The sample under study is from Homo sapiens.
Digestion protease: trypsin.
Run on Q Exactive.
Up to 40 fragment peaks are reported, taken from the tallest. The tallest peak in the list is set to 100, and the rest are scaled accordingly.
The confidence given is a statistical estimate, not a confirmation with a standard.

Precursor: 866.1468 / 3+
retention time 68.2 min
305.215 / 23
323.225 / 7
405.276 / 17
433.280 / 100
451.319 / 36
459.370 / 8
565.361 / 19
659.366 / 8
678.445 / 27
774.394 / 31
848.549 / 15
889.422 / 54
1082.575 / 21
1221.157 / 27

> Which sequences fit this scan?
[+304.2071]-QPEDDLFDRLNTGILNK[+304.2071]
ID confidence: confident, 99%

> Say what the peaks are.
305.215 (tag ion), 405.276 (a1+), 451.319 (y1+), 565.361 (y2+), 659.366 (b3+), 678.445 (y3+), 774.394 (b4+), 848.549 (y5+), 889.422 (b5+), 1082.575 (y16++)